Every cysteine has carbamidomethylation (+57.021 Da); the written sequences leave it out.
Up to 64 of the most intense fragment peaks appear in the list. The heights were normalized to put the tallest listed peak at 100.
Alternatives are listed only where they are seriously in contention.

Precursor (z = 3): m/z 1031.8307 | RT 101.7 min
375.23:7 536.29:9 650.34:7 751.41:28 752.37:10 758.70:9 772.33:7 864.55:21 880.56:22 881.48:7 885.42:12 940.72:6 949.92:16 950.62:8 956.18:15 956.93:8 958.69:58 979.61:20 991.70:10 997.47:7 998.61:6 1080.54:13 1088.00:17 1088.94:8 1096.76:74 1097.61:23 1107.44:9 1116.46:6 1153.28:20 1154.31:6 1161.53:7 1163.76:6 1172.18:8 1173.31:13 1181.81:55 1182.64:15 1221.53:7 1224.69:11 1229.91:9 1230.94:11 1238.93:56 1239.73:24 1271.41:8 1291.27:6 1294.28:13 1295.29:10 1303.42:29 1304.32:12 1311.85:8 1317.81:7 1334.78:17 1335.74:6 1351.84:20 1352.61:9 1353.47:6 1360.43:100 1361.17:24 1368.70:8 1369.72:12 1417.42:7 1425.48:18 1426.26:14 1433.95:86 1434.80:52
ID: NLFNENGLEFRPFFGSGSTDITNFQNK
Match confidence: firm, 99%
Precursor mass error: +2.4 ppm; Explained intensity: 64%; Bonds covered: 20 of 26; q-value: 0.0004; Protein match: Uncharacterized protein (mhp496, Q600F9); Residues: 477-503; Protein's organism: Mesomycoplasma hyopneumoniae
Fragment matches: b3 at 375.23 | y4 at 536.29 | y5 at 650.34 | y6 at 751.41 | y6 isotope at 752.37 | y14++ at 758.70 | b7-NH3 at 772.33 | y7 at 864.55 | y16++ at 880.56 | b8-NH3 at 885.42 | y17++ at 958.69 | y8 at 979.61 | y9 at 1080.54 | y19++ at 1096.76 | y20++ at 1153.28 | b10-NH3 at 1161.53 | b21++ at 1172.18 | y21++ at 1181.81 | y11 at 1224.69 | y22-H2O++ at 1229.91 | y22++ at 1238.93 | y23-H2O++ at 1294.28 | y23++ at 1303.42 | y12 at 1311.85 | b11-NH3 at 1317.81 | b11 at 1334.78 | b11 isotope at 1335.74 | y24++ at 1360.43 | y13 at 1368.70 | b25++ at 1417.42 | y25++ at 1433.95

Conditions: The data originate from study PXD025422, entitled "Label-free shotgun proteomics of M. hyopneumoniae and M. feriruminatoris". Species listed for the study: Mesomycoplasma hyopneumoniae 232 and Mycoplasma feriruminatoris. Proteolysis was carried out with trypsin. MS2 spectra: CID, acquired on LTQ Orbitrap Velos. The fragment scans are low resolution (about ±0.5 m/z).